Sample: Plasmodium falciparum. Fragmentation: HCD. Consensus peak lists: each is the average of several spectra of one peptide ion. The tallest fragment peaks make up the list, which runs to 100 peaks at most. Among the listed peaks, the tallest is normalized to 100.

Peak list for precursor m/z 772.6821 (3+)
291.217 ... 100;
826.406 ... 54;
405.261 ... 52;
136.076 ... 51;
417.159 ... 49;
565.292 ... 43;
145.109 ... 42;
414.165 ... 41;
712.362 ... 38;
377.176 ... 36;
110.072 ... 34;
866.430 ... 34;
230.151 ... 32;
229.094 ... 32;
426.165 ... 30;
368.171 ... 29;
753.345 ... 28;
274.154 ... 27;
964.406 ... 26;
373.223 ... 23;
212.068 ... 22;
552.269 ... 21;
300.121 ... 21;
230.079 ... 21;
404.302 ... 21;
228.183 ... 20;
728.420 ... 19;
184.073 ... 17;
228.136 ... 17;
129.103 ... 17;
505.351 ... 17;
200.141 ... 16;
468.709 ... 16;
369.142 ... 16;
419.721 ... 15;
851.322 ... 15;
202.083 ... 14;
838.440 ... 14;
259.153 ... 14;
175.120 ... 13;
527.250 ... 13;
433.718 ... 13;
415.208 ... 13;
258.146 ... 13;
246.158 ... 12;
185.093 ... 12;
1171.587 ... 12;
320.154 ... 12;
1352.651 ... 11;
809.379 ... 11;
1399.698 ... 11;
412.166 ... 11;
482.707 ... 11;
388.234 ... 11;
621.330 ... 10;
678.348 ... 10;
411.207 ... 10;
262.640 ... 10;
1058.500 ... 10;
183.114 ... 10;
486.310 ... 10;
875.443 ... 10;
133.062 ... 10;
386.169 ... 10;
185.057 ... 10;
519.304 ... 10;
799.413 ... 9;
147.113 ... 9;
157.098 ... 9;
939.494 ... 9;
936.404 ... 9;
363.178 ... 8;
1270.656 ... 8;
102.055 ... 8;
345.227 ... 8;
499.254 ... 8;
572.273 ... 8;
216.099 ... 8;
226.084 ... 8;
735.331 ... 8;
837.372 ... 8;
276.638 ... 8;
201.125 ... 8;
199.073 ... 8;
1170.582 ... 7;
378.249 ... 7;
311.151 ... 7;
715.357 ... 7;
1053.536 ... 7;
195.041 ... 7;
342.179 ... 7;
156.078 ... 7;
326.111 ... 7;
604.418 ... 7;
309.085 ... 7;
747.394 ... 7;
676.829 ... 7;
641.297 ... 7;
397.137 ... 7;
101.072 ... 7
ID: [iTRAQ4plex]-SNS[Phospho]HSNIPSDNINFC[Carbamidomethyl]NK[iTRAQ4plex], 0.90; or [iTRAQ4plex]-S[Phospho]NSHSNIPSDNINFC[Carbamidomethyl]NK[iTRAQ4plex], 0.05
Same sequence; the site is what is uncertain.
Theoretical neutral mass: 2315.0245 Da; Intensity explained: 55%; From protein: Dual specificity protein phosphatase YVH1 (YVH1, O77334); Species: Plasmodium falciparum
Peak identities (best match):
- 110.072: Imm-H
- 145.109: intact tag
- 157.098: int(PS-CO)
- 184.073: int(SN-H2O)
- 185.093: int(PS)
- 200.141: int(NI-CO)
- 202.083: int(SN)
- 228.136: int(NI)
- 230.079: int(DN)
- 276.638: b(4)-H3PO4 2+
- 291.217: y(1)
- 300.121: int(PSD)
- 320.154: b(5)-H3PO4 2+
- 342.179: int(NIN)
- 369.142: b(5) 2+
- 377.176: b(6)-H3PO4 2+
- 388.234: y(2)-NH3
- 405.261: y(2)
- 414.165: int(PSDN)
- 415.208: b(3)-H3PO4
- 417.159: b(6)-H2O 2+
- 426.165: b(6) 2+
- 433.718: b(7)-H3PO4 2+
- 482.707: b(7) 2+
- 527.250: int(PSDNI)
- 552.269: b(4)-H3PO4
- 565.292: y(3)
- 641.297: int(PSDNIN)
- 676.829: y(10) 2+
- 712.362: y(4)
- 753.345: b(6)-H3PO4
- 809.379: y(5)-NH3
- 826.406: y(5)
- 851.322: b(6)
- 866.430: b(7)-H3PO4
- 936.404: a(7)
- 939.494: y(6)
- 964.406: b(7)
- 1053.536: y(7)
- 1352.651: y(10)